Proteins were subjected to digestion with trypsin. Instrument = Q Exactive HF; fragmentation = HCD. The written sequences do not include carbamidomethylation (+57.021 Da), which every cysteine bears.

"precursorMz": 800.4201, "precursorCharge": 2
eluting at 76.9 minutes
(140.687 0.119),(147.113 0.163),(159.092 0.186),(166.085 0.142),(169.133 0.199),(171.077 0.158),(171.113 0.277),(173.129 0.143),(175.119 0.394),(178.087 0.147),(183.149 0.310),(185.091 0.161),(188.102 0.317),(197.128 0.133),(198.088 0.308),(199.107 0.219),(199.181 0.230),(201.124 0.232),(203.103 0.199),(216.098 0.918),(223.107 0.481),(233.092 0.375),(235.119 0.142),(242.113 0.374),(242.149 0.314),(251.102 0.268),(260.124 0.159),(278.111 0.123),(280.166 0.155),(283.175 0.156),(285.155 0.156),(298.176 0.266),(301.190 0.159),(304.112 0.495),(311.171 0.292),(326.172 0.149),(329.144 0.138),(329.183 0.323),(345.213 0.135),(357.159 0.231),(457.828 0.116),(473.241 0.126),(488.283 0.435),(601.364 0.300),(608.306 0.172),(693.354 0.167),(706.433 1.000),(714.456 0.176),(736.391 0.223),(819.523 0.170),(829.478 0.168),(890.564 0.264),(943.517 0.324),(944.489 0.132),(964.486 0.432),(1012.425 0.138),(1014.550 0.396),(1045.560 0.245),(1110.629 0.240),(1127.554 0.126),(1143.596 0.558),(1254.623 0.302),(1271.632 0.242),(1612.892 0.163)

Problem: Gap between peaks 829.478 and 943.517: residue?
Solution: The residue mass of asparagine (N) is 114.043, which matches the gap of 114.039.

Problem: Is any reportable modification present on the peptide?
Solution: Modifications to report: none.

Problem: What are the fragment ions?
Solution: y1 = 147.11, a2 = 188.10, b2-18 = 198.09, b2 = 216.10, a3 = 301.19, b3-18 = 311.17, internal-QEA = 329.14, b3 = 329.18, y4 = 488.28, y5 = 601.36, y6 = 714.46, y7 = 829.48, y8 = 943.52, y9 = 1014.55, y10 = 1143.60, y11-17 = 1254.62

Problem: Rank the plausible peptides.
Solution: {"NTLQEANDILNNLK": 0.99}
Probable second peptide in the scan: TTGIVM[Oxidation]DSGDGVTHTVPIYEGYALPHAILR, charge 4, m/z 800.66; its peaks: y1 = 175.12, b2 = 203.10, b3 = 260.12, y6 = 706.43, y7 = 819.52, y14 = 1612.89